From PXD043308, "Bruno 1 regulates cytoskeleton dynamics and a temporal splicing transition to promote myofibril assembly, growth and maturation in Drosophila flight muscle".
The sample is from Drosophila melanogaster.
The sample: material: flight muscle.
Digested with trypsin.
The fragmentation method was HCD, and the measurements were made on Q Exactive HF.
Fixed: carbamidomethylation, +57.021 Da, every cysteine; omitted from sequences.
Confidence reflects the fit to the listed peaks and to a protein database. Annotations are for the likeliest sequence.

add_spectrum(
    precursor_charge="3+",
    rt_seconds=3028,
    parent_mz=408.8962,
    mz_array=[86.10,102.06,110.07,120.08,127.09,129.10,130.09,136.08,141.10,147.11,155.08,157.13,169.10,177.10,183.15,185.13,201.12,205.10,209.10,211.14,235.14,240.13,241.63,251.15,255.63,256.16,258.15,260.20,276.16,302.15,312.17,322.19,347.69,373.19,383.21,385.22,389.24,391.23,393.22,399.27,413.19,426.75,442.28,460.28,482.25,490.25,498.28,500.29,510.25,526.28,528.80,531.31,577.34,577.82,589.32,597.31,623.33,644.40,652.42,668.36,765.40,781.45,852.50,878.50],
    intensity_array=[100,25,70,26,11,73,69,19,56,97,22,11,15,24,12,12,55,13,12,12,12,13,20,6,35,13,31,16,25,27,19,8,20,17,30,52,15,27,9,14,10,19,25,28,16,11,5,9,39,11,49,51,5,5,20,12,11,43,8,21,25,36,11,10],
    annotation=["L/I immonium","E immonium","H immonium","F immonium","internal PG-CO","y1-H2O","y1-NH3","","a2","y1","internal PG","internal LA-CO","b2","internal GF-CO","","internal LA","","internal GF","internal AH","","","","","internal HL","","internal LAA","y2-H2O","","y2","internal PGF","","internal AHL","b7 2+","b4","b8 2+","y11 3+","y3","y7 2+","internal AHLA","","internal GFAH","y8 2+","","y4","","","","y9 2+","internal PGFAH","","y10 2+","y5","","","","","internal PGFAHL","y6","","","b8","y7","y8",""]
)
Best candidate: APGFAHLAALEK (firm, 99%)
Modified residues: none; Chemical formula: C57H89N15O15; Theoretical neutral mass: 1223.6663 Da; Share of listed intensity explained: 77%; Bond coverage: 11 of 11; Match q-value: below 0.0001; Protein's organism: Drosophila melanogaster; Observed mass: 1223.667 Da; Order not fixed by the main ion series: none